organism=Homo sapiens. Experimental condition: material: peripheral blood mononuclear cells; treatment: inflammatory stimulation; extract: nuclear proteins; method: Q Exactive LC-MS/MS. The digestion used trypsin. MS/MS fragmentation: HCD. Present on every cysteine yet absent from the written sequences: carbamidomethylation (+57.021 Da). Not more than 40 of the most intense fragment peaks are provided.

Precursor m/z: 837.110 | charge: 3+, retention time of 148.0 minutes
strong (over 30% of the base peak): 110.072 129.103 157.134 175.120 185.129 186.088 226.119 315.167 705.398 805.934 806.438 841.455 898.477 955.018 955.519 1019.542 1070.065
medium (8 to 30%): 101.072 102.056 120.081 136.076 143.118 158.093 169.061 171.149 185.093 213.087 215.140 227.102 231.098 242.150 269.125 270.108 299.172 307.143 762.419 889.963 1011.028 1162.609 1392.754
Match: AIGQTELNASNPEEVLQLAAQRR selected as M+1 [likely, 80%] / AIGQ[Deamidated]TELNASNPEEVLQLAAQRR [unlikely, 5%]
Protein's organism: Homo sapiens
Identified fragments, taking the likeliest candidate:
imm. Q 101.072
imm. E 102.056
a2 157.134
y1-NH3 158.093
y1 175.120
b2 185.129
int(GQ) 186.088
int(TE-H2O) 213.087
int(PE) 227.102
int(TE) 231.098
b3 242.150
int(IGQ) 299.172
y12(2+) 705.398
y13(2+) 762.419
y14(2+) 805.934
y14(2+) M+1 806.438
y15(2+) 841.455
y16-NH3(2+) 889.963
y17(2+) 955.018
y17(2+) M+1 955.519
y18-NH3(2+) 1011.028
y18(2+) 1019.542
y19(2+) 1070.065
y21(2+) 1162.609
y12-NH3 1392.754